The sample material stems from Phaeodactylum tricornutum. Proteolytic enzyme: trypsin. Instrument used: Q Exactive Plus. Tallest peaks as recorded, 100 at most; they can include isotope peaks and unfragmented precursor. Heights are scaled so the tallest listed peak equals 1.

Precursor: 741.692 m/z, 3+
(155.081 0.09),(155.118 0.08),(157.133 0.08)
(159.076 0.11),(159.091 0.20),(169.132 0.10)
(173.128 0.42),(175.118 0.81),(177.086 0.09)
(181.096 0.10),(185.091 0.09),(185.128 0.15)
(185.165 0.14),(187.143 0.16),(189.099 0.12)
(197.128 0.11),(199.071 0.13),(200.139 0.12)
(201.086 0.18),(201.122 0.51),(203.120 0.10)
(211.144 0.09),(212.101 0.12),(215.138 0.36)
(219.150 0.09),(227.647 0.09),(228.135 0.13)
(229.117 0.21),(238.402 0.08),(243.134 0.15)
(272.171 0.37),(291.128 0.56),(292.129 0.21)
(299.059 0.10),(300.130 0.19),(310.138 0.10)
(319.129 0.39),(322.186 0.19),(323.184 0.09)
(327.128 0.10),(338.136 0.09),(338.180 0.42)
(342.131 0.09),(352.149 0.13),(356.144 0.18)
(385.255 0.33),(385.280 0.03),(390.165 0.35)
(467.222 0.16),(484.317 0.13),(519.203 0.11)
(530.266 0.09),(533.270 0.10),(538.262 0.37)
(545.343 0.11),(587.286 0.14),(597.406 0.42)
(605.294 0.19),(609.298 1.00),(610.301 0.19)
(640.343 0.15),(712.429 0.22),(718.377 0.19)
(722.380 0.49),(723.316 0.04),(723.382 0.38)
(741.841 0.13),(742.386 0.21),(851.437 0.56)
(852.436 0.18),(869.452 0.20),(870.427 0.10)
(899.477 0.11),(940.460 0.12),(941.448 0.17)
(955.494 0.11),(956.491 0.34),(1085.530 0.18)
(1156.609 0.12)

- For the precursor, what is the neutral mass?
  Computed: 2222.054 Da. Method: (m/z − 1.00728) × 3.

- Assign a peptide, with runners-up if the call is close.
  EIYQAIYEGAESFLAAEYR
Confidence: 0.99

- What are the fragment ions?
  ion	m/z
y1	175.118
y2	338.180
y3	467.222
y4	538.262
y5	609.298
y6	722.380
y7	869.452
y8	956.491
y9	1085.530
b2	243.134
b5	605.294
b6	718.377
y7-H2O	851.437
b5-H2O	587.286
a2	215.138
y5 13C	610.301
y6 13C	723.382
y7-H2O 13C	852.436

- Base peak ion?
  The m/z 609.298 peak is y5, meaning the last 5 residues (AAEYR), charge 1+.

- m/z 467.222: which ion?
  The peak at m/z 467.222 comes from y3, that is, the last 3 residues (EYR), charge 1+.